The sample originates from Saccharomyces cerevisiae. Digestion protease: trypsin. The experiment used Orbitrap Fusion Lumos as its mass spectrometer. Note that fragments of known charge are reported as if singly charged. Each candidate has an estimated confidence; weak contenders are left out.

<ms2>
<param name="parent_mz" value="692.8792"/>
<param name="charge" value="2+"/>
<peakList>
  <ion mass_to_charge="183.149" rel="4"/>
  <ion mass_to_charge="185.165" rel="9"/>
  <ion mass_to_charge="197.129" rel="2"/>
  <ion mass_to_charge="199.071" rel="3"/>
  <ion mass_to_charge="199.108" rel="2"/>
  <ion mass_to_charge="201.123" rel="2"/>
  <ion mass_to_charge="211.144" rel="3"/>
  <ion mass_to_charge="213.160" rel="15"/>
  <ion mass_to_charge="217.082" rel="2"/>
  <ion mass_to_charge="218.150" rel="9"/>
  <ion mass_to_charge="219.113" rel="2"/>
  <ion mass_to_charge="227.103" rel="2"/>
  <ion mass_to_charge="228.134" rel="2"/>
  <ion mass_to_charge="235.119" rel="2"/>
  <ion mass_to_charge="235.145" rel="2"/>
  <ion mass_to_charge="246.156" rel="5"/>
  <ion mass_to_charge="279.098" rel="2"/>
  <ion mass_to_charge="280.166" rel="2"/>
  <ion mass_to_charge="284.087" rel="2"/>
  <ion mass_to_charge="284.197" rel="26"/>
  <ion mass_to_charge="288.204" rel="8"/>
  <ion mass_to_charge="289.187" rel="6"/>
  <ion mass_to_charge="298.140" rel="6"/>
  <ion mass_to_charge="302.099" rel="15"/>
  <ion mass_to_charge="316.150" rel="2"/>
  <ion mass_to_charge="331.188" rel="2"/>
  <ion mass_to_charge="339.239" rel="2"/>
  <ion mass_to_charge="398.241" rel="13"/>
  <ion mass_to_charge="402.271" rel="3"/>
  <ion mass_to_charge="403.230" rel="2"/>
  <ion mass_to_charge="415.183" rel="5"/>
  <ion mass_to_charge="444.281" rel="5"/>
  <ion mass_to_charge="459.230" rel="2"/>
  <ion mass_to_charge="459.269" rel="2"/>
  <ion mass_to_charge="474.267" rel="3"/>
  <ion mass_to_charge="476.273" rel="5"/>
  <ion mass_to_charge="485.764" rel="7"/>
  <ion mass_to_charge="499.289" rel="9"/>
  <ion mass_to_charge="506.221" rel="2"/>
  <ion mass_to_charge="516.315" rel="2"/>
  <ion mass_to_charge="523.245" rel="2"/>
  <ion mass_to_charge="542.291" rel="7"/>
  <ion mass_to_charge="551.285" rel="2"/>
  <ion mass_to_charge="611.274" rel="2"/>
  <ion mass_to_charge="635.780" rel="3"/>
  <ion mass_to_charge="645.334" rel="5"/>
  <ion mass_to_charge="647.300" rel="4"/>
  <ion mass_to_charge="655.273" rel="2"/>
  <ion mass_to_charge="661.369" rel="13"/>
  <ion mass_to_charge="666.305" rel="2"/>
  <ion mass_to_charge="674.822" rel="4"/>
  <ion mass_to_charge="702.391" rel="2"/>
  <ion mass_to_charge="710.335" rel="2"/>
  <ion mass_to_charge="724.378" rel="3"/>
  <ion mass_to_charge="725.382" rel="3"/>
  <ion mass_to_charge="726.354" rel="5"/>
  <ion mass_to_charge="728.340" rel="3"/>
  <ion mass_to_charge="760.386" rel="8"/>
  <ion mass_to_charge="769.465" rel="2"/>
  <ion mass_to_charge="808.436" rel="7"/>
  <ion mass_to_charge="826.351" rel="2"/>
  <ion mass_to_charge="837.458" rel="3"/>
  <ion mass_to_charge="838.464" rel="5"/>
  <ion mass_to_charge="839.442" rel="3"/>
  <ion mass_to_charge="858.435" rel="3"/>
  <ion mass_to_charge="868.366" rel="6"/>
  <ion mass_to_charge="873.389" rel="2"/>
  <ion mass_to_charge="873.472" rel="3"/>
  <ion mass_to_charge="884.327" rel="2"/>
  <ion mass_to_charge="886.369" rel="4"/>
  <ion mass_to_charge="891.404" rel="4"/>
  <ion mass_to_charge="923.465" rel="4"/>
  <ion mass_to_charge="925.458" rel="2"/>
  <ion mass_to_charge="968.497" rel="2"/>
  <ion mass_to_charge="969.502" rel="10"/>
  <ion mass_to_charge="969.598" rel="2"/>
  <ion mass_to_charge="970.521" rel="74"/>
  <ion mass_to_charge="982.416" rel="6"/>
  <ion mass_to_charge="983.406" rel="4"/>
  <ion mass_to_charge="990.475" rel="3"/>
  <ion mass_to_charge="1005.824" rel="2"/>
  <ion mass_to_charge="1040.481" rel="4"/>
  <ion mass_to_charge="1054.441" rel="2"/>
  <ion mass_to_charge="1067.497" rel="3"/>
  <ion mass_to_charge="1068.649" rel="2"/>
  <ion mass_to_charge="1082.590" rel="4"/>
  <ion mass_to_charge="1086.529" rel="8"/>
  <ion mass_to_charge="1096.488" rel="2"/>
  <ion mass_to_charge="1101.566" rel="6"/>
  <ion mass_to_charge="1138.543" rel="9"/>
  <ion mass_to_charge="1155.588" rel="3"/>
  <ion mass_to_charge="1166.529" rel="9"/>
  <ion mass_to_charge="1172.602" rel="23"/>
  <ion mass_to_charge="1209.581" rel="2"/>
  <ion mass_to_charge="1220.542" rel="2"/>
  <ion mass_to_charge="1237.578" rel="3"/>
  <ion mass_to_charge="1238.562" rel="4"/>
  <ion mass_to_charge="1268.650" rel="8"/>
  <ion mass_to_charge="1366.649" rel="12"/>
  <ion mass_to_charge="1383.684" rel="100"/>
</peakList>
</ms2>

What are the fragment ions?
185.17: a2; 213.16: b2; 284.20: b3; 288.20: y2; 403.23: y3; 485.76: y8^2; 551.29: y9^2; 647.30: y5; 760.39: y6; 873.47: y7; 970.52: y8; 1101.57: y9; 1172.60: y10; 1268.65: y11-17

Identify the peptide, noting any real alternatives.
VLAMPLLEDDLR - high

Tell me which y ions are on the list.
y2, y3, y5, y6, y7, y8, y9 and y10.